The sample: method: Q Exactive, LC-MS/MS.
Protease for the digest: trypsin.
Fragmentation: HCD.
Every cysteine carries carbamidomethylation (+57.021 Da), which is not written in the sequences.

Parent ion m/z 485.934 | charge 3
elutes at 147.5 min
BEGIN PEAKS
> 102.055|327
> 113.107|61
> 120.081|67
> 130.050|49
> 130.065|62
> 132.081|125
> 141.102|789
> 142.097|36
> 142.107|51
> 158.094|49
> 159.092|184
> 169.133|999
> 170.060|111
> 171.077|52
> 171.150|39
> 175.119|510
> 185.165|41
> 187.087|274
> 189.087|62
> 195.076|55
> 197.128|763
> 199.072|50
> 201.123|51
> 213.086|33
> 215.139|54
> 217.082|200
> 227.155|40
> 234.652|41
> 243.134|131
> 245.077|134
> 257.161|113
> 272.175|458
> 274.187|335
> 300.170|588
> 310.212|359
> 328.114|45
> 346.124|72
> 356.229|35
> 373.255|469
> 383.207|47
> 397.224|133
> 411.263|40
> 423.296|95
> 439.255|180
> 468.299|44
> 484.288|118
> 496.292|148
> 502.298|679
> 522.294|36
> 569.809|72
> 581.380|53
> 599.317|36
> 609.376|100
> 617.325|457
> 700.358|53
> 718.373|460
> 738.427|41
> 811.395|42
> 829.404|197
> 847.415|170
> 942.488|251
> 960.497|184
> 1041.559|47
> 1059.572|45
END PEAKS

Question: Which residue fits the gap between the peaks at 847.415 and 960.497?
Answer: Gap of 113.082 observed, consistent with residue mass 113.084 for leucine or isoleucine (L/I).

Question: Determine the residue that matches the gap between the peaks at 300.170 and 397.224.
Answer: The step is 97.054; proline (P) has residue mass 97.053 and matches it.

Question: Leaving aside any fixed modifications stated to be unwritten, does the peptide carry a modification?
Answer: Modifications to report: none.

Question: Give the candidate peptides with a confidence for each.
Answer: LWPVLETDEVVR, 99%

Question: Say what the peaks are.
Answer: 102.06 [immonium E]; 158.09 [y1-NH3]; 159.09 [immonium W]; 169.13 [PV-CO internal]; 175.12 [y1]; 189.09 [TD-CO internal]; 197.13 [PV internal]; 199.07 [TD-H2O internal]; 215.14 [LE-CO internal]; 217.08 [TD internal]; 243.13 [LE internal]; 245.08 [DE internal]; 257.16 [y2-NH3]; 272.18 [a2]; 274.19 [y2]; 300.17 [b2]; 310.21 [PVL internal]; 328.11 [ETD-H2O internal]; 346.12 [ETD internal]; 356.23 [y3-NH3]; 373.26 [y3]; 383.21 [WPV internal]; 397.22 [b3]; 439.26 [PVLE internal]; 468.30 [a4]; 484.29 [y4-H2O]; 496.29 [b4]; 502.30 [y4]; 569.81 [y10-H2O^2+]; 581.38 [a5]; 599.32 [y5-H2O]; 609.38 [b5]; 617.33 [y5]; 700.36 [y6-H2O]; 718.37 [y6]; 829.40 [y7-H2O]; 847.42 [y7]; 942.49 [y8-H2O]; 960.50 [y8]; 1041.56 [y9-H2O]; 1059.57 [y9]

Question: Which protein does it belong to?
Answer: 17-beta-hydroxysteroid dehydrogenase 13 (HSD17B13, Q7Z5P4), residues 233 to 244.

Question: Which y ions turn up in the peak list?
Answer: y1, y2, y3, y4, y5, y6, y7, y8 and y9.